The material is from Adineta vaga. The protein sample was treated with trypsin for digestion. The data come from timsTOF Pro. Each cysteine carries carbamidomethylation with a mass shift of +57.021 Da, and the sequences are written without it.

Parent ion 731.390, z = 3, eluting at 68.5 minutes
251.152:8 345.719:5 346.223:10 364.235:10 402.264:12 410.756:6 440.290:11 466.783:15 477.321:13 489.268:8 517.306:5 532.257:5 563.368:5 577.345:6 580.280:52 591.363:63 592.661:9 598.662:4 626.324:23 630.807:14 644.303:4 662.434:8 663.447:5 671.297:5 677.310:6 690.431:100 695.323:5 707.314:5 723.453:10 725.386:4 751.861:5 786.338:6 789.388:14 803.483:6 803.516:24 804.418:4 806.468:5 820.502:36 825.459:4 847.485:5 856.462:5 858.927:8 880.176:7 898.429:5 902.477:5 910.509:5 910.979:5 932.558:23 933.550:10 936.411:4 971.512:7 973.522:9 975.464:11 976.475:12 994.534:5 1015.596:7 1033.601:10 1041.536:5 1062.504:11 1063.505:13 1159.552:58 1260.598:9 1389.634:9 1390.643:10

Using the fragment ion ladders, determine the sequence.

For the precursor at m/z 731.390 in charge state 3+, the neutral mass is 2191.148 Da.

The y series is read from the C-terminus and starts from water plus a proton (19.018):
y? 489.268: +470.250 = unidentified residues
y? 626.324: +137.056 = H
y? 789.388: +163.064 = Y
y? 975.464: +186.076 = W
y? 1062.504: +87.040 = S
y? 1159.552: +97.048 = P
y? 1260.598: +101.046 = T
y? 1389.634: +129.036 = E
What is left from the last y ion to MH+: 802.52 = unidentified residues

b-ion series, N-terminus onward, starting at 1.007 (a proton):
b2 251.152: +250.145 = a gap consistent with H + L/I
b3 364.235: +113.083 = L/I
b4 477.321: +113.086 = L/I
b5 591.363: +114.042 = N
b6 690.431: +99.068 = V
b7 803.516: +113.085 = L/I
b8 932.558: +129.042 = E
b9 1033.601: +101.043 = T

Partial sequence: [250.145]LLNVLETPSWYH[470.250]. Any L could be I.

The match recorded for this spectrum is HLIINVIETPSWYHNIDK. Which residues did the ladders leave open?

Gap 250.145 -> HL (250.143)
Gap 470.250 -> NIDK (470.249)
The peptide's calculated mass is 2191.143 Da.

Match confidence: 99%
Peak assignments:
489.27,y4
626.32,y5 +H
789.39,y6 +Y
975.46,y7 +W
1062.50,y8 +S
1159.55,y9 +P
580.28,y9^2
1260.60,y10 +T
630.81,y10^2
1389.63,y11 +E
695.32,y11^2
751.86,y12^2 +I
971.51,y16^2
251.15,b2 +HL
364.24,b3 +I
477.32,b4 +I
591.36,b5 +N
690.43,b6 +V
345.72,b6^2
803.52,b7 +I
402.26,b7^2
932.56,b8 +E
466.78,b8^2
1033.60,b9 +T
517.31,b9^2
346.22,b3-H2O
1015.60,b9-H2O
563.37,a5
662.43,a6
725.39,precursor-H2O^3
440.29,int. IINV
671.30,int. PSWYH
976.48,y7+i
1063.51,y8+i
1390.64,y11+i